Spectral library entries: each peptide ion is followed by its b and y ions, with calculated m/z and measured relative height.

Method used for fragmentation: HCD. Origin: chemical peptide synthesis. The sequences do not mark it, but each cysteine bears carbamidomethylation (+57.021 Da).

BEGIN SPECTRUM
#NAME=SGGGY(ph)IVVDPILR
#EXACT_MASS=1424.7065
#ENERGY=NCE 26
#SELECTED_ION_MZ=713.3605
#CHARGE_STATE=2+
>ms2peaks
- 145.061 <0.02> b2
- 175.119 <0.09> y1
- 202.082 <0.02> b3
- 259.104 <0.10> b4
- 288.203 <0.06> y2
- 498.340 <1.00> y4
- 502.133 <0.65> b5
- 612.823 <0.07> y10²⁺
- 613.367 <0.89> y5
- 615.217 <0.47> b6
- 641.334 <0.12> y11²⁺
- 669.844 <0.05> y12²⁺
- 712.435 <0.90> y6
- 714.286 <0.42> b7
- 811.504 <0.96> y7
- 813.354 <0.24> b8
- 924.588 <0.62> y8
- 928.381 <0.20> b9
- 1138.518 <0.02> b11
- 1167.617 <0.12> y9
- 1224.639 <0.04> y10
- 1251.602 <0.02> b12
END SPECTRUM

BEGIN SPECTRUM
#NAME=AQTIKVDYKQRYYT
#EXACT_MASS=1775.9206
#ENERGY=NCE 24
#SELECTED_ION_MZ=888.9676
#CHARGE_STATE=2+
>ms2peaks
- 200.103 <0.15> b2
- 301.151 <0.30> b3
- 414.235 <0.10> b4
- 542.330 <0.03> b5
- 602.293 <0.06> y4
- 641.398 <0.22> b6
- 666.375 <0.16> b11²⁺
- 682.354 <0.22> y10²⁺
- 730.352 <0.15> y5
- 738.896 <0.19> y11²⁺
- 747.907 <0.26> b12²⁺
- 756.425 <0.30> b7
- 789.420 <0.36> y12²⁺
- 829.438 <1.00> b13²⁺
- 853.449 <0.05> y13²⁺
- 858.447 <0.23> y6
- 919.488 <0.05> b8
- 1021.510 <0.36> y7
- 1047.583 <0.08> b9
- 1136.537 <0.40> y8
- 1235.605 <0.41> y9
- 1363.700 <0.28> y10
- 1476.785 <0.04> y11
- 1577.832 <0.07> y12
END SPECTRUM

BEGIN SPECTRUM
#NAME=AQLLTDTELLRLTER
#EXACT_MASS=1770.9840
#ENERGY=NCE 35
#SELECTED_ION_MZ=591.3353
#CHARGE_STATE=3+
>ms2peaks
- 175.119 <0.16> y1
- 200.103 <0.74> b2
- 304.162 <0.01> y2
- 313.187 <0.18> b3
- 405.209 <0.02> y3
- 450.785 <0.06> y7²⁺
- 515.306 <0.02> y8²⁺
- 518.293 <0.03> y4
- 565.830 <0.43> y9²⁺
- 623.344 <0.15> y10²⁺
- 673.867 <0.61> y11²⁺
- 730.409 <0.74> y12²⁺
- 786.951 <1.00> y13²⁺
END SPECTRUM

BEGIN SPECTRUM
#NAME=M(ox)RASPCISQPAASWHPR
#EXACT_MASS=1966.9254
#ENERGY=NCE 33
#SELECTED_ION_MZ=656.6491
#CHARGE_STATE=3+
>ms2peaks
- 175.119 <0.09> y1
- 272.172 <0.19> y2
- 280.136 <0.03> b5²⁺
- 360.152 <0.12> b6²⁺
- 375.181 <0.02> b3
- 377.193 <0.02> y6²⁺
- 409.231 <0.06> y3
- 416.694 <0.05> b7²⁺
- 460.210 <0.07> b8²⁺
- 461.238 <0.20> y8²⁺
- 462.213 <0.15> b4
- 572.766 <0.02> b10²⁺
- 595.310 <0.06> y4
- 682.342 <0.11> y5
- 719.296 <0.45> b6
- 753.379 <0.21> y6
- 824.416 <0.16> y7
- 832.380 <0.10> b7
- 919.412 <0.07> b8
- 921.469 <1.00> y8
- 1047.471 <0.10> b9
- 1049.528 <0.06> y9
- 1136.560 <0.08> y10
END SPECTRUM

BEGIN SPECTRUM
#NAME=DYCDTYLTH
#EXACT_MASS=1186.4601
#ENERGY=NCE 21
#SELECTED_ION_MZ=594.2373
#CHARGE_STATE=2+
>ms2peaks
- 156.077 <0.12> y1
- 257.124 <0.12> y2
- 279.098 <0.37> b2
- 370.208 <0.14> y3
- 439.128 <0.27> b3
- 455.192 <0.78> y7²⁺
- 533.272 <0.17> y4
- 536.724 <0.13> y8²⁺
- 554.155 <0.07> b4
- 634.320 <0.21> y5
- 655.203 <0.07> b5
- 749.346 <0.61> y6
- 818.266 <0.03> b6
- 909.377 <1.00> y7
- 931.350 <0.01> b7
- 1032.398 <0.01> b8
END SPECTRUM

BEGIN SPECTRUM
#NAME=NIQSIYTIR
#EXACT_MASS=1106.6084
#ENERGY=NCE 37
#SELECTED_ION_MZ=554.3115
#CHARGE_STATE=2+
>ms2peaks
- 175.119 <0.28> y1
- 228.134 <0.20> b2
- 288.203 <0.08> y2
- 356.193 <0.06> b3
- 389.251 <0.16> y3
- 552.314 <0.39> y4
- 665.398 <0.21> y5
- 752.430 <0.73> y6
- 880.489 <1.00> y7
END SPECTRUM

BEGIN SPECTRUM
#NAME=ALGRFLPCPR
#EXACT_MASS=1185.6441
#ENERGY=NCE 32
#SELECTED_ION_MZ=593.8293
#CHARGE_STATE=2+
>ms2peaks
- 175.119 <0.26> y1
- 185.128 <0.27> b2
- 242.150 <0.06> b3
- 272.172 <0.20> y2
- 329.705 <0.03> b6²⁺
- 378.232 <0.09> b7²⁺
- 398.251 <0.30> b4
- 432.202 <0.05> y3
- 458.247 <0.03> b8²⁺
- 473.258 <0.03> y7²⁺
- 501.769 <0.12> y8²⁺
- 529.255 <1.00> y4
- 545.319 <0.10> b5
- 558.311 <0.07> y9²⁺
- 642.339 <0.32> y5
- 658.404 <0.52> b6
- 755.456 <0.05> b7
- 789.408 <0.67> y6
- 915.487 <0.50> b8
- 1012.540 <0.07> b9
END SPECTRUM

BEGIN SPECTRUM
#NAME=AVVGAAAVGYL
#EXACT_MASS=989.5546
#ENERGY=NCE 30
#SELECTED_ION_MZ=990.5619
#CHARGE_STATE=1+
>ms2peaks
- 132.102 <0.01> y1
- 171.113 <0.09> b2
- 270.181 <0.06> b3
- 295.165 <0.06> y2
- 327.203 <0.15> b4
- 352.187 <0.05> y3
- 398.240 <0.34> b5
- 451.255 <0.07> y4
- 469.277 <0.82> b6
- 522.292 <0.10> y5
- 540.314 <1.00> b7
- 639.382 <0.12> b8
- 696.404 <0.10> b9
- 859.467 <0.02> b10
END SPECTRUM

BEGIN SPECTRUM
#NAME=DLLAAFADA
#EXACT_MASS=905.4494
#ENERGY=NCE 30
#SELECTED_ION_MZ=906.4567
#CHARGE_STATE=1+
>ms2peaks
- 205.082 <0.12> y2
- 229.118 <0.58> b2
- 276.119 <0.08> y3
- 342.202 <1.00> b3
- 413.239 <0.95> b4
- 423.187 <0.10> y4
- 484.277 <0.78> b5
- 631.345 <0.23> b6
- 702.382 <0.08> b7
END SPECTRUM

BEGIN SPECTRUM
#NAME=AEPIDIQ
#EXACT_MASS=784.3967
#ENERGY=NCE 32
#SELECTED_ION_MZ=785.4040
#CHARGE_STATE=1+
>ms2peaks
- 147.076 <0.74> y1
- 201.087 <0.23> b2
- 260.160 <0.27> y2
- 298.140 <0.43> b3
- 375.187 <0.12> y3
- 526.251 <0.25> b5
- 585.324 <1.00> y5
- 639.335 <0.14> b6
END SPECTRUM

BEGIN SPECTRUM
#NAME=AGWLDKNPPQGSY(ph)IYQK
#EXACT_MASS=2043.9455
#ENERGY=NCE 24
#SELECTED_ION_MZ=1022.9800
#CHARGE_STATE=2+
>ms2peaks
- 275.171 <0.04> y2
- 428.229 <0.05> b4
- 438.235 <0.05> y3
- 543.256 <0.12> b5
- 671.351 <0.07> b6
- 751.856 <0.21> y12²⁺
- 785.394 <0.89> b7
- 809.369 <0.05> y13²⁺
- 865.911 <0.06> y14²⁺
- 882.447 <0.05> b8
- 938.402 <0.07> y7
- 949.927 <0.07> b16²⁺
- 958.951 <0.11> y15²⁺
- 987.461 <0.05> y16²⁺
- 1107.558 <0.05> b10
- 1163.513 <0.06> y9
- 1260.566 <1.00> y10
- 1374.609 <0.07> y11
- 1502.704 <0.04> y12
END SPECTRUM

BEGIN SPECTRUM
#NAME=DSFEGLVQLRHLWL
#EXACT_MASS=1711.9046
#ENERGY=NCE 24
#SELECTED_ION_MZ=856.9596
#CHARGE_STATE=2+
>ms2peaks
- 318.181 <0.13> y2
- 350.135 <0.02> b3
- 431.265 <0.04> y3
- 479.177 <0.05> b4
- 536.199 <0.04> b5
- 568.324 <0.08> y4
- 589.364 <0.01> y9²⁺
- 617.875 <0.12> y10²⁺
- 641.831 <0.30> b11²⁺
- 649.283 <0.11> b6
- 682.396 <0.07> y11²⁺
- 698.373 <1.00> b12²⁺
- 724.425 <0.14> y5
- 748.351 <0.08> b7
- 755.930 <0.10> y12²⁺
- 791.412 <0.83> b13²⁺
- 799.446 <0.24> y13²⁺
- 837.509 <0.10> y6
- 876.410 <0.04> b8
- 965.568 <0.20> y7
- 989.494 <0.03> b9
- 1064.636 <0.14> y8
- 1145.595 <0.08> b10
- 1177.720 <0.03> y9
- 1234.742 <0.06> y10
- 1282.654 <0.05> b11
- 1363.784 <0.03> y11
- 1395.738 <0.05> b12
END SPECTRUM